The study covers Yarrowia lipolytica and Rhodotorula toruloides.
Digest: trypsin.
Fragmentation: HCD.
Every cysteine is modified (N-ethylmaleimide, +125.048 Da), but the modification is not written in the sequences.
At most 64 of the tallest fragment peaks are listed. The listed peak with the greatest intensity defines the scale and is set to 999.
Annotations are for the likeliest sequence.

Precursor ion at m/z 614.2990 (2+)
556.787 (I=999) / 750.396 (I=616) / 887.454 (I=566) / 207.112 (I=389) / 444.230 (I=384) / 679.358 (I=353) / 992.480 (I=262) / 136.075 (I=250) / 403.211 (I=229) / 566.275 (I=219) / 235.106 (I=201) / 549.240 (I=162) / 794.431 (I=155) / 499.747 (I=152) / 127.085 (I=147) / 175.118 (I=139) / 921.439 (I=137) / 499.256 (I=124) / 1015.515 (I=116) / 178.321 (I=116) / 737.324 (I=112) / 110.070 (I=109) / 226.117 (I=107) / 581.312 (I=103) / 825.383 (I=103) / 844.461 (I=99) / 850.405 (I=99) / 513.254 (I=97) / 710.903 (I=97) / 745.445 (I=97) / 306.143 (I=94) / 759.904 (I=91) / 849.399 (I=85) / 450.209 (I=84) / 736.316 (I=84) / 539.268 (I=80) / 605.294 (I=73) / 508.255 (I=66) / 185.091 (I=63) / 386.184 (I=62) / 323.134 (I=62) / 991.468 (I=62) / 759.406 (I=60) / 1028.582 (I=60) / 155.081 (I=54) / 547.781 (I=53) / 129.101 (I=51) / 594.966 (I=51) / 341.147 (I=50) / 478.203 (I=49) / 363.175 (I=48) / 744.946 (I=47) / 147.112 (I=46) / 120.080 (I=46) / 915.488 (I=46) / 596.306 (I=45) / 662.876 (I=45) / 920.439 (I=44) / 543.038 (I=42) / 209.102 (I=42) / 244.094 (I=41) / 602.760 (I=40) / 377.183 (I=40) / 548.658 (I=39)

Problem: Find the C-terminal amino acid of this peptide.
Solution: R (arginine).

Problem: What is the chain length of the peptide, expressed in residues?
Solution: 10 residues in total.

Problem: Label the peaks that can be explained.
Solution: imm(H) at 110.070; imm(Y) at 136.075; y1 at 175.118; a2 at 185.091; HA internal at 209.102; PQ internal at 226.117; b3-H2O at 323.134; b3 at 341.147; PQH internal at 363.175; y3-NH3 at 386.184; y3 at 403.211; y7++ at 444.230; a4 at 450.209; b4 at 478.203; y8-NH3++ at 499.747; y8++ at 508.255; b5 at 549.240; y9++ at 556.787; y4 at 566.275; precursor-H2O++ at 605.294; y5 at 679.358; y6 at 750.396; b7 at 825.383; y7 at 887.454; y8 at 1015.515

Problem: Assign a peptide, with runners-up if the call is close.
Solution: DPQHALYPMR
Confidence in the match: confident, 99%